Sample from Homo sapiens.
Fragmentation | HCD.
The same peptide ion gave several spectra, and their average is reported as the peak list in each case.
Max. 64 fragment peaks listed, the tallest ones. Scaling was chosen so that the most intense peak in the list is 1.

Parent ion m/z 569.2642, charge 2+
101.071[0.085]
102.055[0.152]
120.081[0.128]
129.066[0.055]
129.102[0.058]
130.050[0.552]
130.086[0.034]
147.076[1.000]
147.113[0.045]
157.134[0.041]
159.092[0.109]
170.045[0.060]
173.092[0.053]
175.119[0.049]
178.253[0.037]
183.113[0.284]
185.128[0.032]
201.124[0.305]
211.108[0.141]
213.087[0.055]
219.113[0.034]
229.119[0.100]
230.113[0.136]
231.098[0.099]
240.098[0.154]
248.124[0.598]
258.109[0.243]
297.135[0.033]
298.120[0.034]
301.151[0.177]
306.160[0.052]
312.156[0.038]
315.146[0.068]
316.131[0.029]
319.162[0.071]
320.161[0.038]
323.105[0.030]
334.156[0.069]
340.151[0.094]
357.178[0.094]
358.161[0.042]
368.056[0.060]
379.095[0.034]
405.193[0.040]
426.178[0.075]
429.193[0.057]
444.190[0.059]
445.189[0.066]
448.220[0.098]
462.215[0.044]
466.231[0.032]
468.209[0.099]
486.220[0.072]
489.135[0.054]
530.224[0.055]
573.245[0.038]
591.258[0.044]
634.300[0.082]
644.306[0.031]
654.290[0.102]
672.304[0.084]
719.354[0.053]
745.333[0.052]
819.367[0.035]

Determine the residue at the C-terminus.
Glutamine [Q].

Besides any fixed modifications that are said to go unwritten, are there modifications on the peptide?
The answer is no.

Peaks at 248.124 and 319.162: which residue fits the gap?
The peaks are 71.038 apart, matching alanine (A) with residue mass 71.037.

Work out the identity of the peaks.
ion	m/z
y(1)	147.076
y(2)	248.124
y(1)-NH3	130.050
a(2)	201.124
EQ internal	258.109
y(3)-H2O	301.151
EQ-H2O internal	240.098
a(1)	102.055
b(2)-H2O	211.108
y(2)-H2O	230.113
immonium F	120.081
immonium W	159.092
b(5)-H2O	654.290
b(2)	229.119
y(2)-NH3	231.098
b(4)-H2O	468.209
y(4)-H2O	448.220
b(3)-H2O	340.151
VEQ internal	357.178
immonium Q	101.071
b(5)	672.304
y(5)-H2O	634.300
EQW-H2O internal	426.178
b(4)	486.220
y(3)	319.162
WF internal	334.156
QW internal	315.146
EQW internal	444.190
y(1)-H2O	129.066
AT internal	173.092
WF-CO internal	306.160
EQWF internal	591.258
QWF internal	462.215
b(3)	358.161
WFA internal	405.193
FAT internal	320.161
b(6)	819.367
FA internal	219.113
y(4)	466.231
a(5)	644.306

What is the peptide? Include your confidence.
1) EVEQWFATQ 99%